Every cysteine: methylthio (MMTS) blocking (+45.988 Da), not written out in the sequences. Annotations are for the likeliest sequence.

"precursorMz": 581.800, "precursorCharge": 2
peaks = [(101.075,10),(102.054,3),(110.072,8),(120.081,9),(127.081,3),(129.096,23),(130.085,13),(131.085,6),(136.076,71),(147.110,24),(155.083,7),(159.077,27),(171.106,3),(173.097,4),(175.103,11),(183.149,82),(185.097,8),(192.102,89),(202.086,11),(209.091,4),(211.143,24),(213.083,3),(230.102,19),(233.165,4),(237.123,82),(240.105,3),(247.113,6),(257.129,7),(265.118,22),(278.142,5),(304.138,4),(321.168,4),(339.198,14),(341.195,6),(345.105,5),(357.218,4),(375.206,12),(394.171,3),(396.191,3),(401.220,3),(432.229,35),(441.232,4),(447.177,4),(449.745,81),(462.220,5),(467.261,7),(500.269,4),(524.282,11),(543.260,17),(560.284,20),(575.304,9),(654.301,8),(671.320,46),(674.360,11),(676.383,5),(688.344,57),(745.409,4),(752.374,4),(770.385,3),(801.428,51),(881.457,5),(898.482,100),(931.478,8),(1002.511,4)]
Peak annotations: y8 at 898.482 | internal PI-CO at 183.149 | a2 at 237.123 | y8²⁺ at 449.745 | immonium Y at 136.076 | y6 at 688.344 | y7 at 801.428 | y6-NH3 at 671.320 | y4 at 432.229 | internal PI at 211.143 | b2 at 265.118 | y5 at 560.284 | y5-NH3 at 543.260 | y1-NH3 at 130.085 | y3 at 375.206 | internal PIQQG at 524.282 | internal PIQQ at 467.261 | internal GP at 155.083 | y8-NH3 at 881.457 | y9²⁺ at 500.269 | y8-NH3²⁺ at 441.232 | b7-H2O at 770.385 | y7²⁺ at 401.220
Best candidate: YTPIQQGPMK [99%]
Mods: none | Elemental formula: C52H83N13O15S | Theoretical neutral mass: 1161.5852 Da | Share of listed intensity explained: 66% | Backbone bonds with an ion: 7 of 9 | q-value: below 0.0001 | Residues whose order the peaks leave open: P8-K10
Apparently also in the isolation window: TGAEGAVLDEAK (2+, m/z 580.79): b2 at 159.077 | y4 at 462.220 | y5 at 575.304 | y7 at 745.409 | y9 at 931.478 | y10 at 1002.511

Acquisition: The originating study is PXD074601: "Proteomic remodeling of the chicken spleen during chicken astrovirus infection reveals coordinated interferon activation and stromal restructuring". Origin (species): Gallus gallus. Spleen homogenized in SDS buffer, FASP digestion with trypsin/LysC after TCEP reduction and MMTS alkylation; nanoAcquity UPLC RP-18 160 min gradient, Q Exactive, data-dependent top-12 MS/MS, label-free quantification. Experimental condition: strain: specific-pathogen-free White Leghorn; material: spleen; time: 4 days post-infection. Protease used: trypsin. Note that the instrument was Q Exactive.